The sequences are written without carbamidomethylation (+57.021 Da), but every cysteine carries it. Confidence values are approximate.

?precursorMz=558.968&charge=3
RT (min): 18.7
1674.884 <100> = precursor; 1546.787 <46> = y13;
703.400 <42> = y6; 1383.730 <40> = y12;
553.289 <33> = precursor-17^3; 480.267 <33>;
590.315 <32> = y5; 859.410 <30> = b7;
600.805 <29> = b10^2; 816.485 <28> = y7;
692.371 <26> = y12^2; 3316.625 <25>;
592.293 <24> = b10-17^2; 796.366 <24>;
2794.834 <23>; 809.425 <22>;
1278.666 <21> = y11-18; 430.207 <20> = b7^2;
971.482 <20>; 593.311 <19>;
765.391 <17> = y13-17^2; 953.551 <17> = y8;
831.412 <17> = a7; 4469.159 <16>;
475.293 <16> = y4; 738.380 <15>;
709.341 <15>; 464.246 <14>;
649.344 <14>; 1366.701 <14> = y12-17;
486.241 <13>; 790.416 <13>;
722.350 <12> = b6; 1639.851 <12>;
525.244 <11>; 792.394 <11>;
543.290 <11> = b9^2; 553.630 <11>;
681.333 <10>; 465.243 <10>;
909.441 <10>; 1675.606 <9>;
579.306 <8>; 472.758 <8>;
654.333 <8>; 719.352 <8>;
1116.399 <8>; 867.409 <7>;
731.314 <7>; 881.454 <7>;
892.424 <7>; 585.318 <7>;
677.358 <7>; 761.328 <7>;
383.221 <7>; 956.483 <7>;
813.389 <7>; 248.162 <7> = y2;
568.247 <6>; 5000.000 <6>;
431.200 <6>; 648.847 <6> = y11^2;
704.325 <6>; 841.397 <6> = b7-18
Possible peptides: {"KYSQNTHIIDVQTK": "near certain"}
Mods: none; Elemental formula: C73H119N21O24; Share of listed intensity explained: 55%; Cleavages seen: 9 of 13

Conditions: Taxonomy: Adineta vaga. Peptides were produced with trypsin as the protease. The instrument was timsTOF Pro.